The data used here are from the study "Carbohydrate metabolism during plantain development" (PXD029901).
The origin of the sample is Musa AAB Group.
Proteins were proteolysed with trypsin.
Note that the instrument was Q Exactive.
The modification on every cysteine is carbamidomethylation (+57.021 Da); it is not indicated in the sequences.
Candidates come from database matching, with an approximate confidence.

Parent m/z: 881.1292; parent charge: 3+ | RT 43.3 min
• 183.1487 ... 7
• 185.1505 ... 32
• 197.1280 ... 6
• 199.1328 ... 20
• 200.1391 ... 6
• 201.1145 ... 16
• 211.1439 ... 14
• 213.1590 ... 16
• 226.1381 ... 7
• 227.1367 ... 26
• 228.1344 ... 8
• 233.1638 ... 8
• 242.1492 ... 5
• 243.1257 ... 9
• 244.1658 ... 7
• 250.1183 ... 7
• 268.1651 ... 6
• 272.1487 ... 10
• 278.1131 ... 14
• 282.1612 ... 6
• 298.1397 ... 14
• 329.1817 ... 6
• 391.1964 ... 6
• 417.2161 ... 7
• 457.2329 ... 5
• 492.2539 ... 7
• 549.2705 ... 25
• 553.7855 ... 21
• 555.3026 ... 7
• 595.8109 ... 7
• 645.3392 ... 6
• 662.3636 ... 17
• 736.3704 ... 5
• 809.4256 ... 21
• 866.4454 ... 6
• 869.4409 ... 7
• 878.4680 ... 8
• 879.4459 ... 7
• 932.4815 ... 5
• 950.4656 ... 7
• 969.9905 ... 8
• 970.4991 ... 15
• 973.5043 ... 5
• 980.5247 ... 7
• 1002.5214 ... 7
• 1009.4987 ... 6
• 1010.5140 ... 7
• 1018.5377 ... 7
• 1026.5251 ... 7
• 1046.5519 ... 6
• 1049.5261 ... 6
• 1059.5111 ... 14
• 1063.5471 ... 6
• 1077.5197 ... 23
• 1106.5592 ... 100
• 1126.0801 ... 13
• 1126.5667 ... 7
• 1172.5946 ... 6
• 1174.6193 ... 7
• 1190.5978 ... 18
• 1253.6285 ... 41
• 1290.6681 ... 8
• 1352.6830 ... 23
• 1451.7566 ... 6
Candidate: LVAEAASYGSQLVVFPEAFIGGYPR
ID confidence: very likely, 90%
Precursor mass error: +2.6 ppm; Cleavages seen: 12 of 24; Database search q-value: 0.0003; Observed mass: 2640.366 Da; Order not fixed by the main ion series: L1-V2, A3-A6, S7-Q11, E17-A18, G22-R25
Peak annotations: y(10) at 1106.5592, y(11) at 1253.6285, y(5) at 549.2705, b(11) at 1077.5197, y(12) at 1352.6830, y(7) at 809.4256, y(10)(2+) at 553.7855, b(12) at 1190.5978, y(6) at 662.3636, b(2) at 213.1590, b(11)-H2O at 1059.5111, GGY internal at 278.1131, PEA internal at 298.1397, IGG internal at 228.1344, b(6) at 555.3026, y(4) at 492.2539, a(11) at 1049.5261, IGGY internal at 391.1964, y(9) at 1009.4987, y(13) at 1451.7566, b(12)-H2O at 1172.5946, SQL internal at 329.1817, y(6)-NH3 at 645.3392, QL internal at 242.1492